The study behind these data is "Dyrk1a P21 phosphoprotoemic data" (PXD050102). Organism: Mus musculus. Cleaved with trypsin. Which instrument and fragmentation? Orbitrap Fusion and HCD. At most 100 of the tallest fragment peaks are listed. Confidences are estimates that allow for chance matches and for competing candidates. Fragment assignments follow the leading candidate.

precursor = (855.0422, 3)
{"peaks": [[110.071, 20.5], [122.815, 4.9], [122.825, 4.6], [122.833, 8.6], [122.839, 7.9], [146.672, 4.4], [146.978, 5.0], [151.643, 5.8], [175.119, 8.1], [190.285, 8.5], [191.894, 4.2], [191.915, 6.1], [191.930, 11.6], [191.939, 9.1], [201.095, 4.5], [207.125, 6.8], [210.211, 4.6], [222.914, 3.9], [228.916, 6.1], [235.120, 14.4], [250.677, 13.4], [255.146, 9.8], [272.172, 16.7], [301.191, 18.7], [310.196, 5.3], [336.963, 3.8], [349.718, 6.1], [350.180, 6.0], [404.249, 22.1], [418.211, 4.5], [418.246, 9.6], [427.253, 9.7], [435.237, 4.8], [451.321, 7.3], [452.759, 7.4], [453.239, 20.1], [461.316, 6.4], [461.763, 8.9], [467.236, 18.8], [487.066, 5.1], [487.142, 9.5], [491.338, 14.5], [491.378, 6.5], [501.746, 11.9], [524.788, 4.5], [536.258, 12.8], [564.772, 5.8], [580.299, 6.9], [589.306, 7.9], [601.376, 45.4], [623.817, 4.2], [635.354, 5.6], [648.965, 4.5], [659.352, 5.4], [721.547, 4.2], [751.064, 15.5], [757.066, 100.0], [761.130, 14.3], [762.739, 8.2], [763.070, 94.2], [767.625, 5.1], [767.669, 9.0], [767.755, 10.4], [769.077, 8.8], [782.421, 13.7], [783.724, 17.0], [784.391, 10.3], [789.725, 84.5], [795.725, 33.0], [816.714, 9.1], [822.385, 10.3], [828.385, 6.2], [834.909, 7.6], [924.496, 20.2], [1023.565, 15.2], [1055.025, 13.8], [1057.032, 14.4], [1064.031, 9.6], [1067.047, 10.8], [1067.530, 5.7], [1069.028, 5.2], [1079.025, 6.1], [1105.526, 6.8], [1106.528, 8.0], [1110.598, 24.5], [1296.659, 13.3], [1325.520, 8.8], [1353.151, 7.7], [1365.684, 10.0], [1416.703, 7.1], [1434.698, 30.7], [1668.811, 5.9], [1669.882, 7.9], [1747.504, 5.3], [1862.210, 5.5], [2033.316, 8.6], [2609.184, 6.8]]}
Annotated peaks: immonium H = 110.071, y1 = 175.119, y2-NH3 = 255.146, y2 = 272.172, b3-H3PO4++ = 301.191, b4-H3PO4++ = 349.718, b3++ = 350.180, y3-NH3 = 418.211, b5-H3PO4++ = 418.246, y3 = 435.237, b1 = 461.316, b5++ = 467.236, b6-H3PO4++ = 501.746, b3-H3PO4 = 601.376, y5 = 635.354, y6 = 782.421, prec-H3PO4+++ = 822.385, y8 = 924.496, y9 = 1023.565, y10 = 1110.598, y12 = 1296.659, y13-H3PO4 = 1365.684
Sequences that fit:
  (tmtpro)-RAS(ph)PHS(ph)S(ph)GESVAAFSLYPR: 98%
Modified residues: a TMTpro tag on the N-terminus, phosphorylation on S3, phosphorylation on S6 and phosphorylation on S7
Chemical formula: C96[13C]7H163N28[15N]2O40P3
Theoretical neutral mass: 2562.1031 Da
Precursor error: +0.6 ppm
Share of listed intensity explained: 25%
Cleavages seen: 12 of 18
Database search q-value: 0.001
Organism: Mus musculus
Neutral mass: 2562.105 Da
Residues the ladder does not order: A2-S3, P4-H5, G8-E9, S15-L16